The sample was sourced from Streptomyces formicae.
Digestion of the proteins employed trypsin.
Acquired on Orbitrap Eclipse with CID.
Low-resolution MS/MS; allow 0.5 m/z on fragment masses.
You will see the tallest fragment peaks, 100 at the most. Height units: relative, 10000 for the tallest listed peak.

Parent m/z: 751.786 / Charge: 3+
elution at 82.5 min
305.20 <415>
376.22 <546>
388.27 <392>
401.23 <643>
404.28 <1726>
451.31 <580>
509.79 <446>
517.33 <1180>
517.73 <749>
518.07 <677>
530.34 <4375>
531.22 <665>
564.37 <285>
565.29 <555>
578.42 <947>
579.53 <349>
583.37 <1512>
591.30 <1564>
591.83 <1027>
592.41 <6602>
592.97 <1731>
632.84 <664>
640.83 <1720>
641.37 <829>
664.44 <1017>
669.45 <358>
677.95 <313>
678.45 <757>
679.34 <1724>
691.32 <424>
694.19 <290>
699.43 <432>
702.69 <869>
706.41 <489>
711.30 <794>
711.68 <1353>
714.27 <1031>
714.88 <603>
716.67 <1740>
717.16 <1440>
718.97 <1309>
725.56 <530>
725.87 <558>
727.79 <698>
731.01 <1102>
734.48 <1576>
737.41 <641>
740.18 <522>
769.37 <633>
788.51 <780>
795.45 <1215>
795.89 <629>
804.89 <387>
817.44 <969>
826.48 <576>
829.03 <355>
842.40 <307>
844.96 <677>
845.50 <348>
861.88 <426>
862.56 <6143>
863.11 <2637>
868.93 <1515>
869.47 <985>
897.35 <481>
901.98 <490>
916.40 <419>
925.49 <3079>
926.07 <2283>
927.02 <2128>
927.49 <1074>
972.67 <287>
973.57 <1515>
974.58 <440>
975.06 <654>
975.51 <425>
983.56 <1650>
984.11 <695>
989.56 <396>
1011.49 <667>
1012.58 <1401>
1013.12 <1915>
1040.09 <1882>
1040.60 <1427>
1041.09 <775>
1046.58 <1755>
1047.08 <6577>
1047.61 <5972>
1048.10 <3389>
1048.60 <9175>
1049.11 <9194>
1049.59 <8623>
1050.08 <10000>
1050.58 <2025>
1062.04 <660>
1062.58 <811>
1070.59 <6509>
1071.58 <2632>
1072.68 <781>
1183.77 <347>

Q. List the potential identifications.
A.
1) [TMTpro]-VLFSK[TMTpro]PGVTADELIR - 99%

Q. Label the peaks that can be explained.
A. 401.23 = y3 | 404.28 = b1 | 517.33 = b2 | 530.34 = y4 | 531.22 = y4 M+1 | 592.41 = b5^2 | 640.83 = b6^2 | 664.44 = b3 | 669.45 = b7^2 | 718.97 = b8^2 | 795.45 = y12^2 | 817.44 = y7 | 862.56 = b11^2 | 868.93 = y13^2 | 925.49 = y14^2 | 927.49 = b12^2 | 973.57 = y9 | 974.58 = y9 M+1 | 983.56 = b13^2 | 1040.09 = b14^2 | 1070.59 = y10 | 1071.58 = y10 M+1 | 1183.77 = b5

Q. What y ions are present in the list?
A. y3, y4, y7, y9, y10, y12, y13 and y14.

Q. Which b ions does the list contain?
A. b1, b2, b3, b5, b6, b7, b8, b11, b12, b13 and b14.

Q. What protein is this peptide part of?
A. NYN domain-containing protein (J4032_26990, A0ABY3WUZ3), residues 394 to 408 (shared; other genes: 1).

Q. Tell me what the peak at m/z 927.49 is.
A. The m/z 927.49 peak is b12^2, meaning the first 12 residues (VLFSKPGVTADE), charge 2+.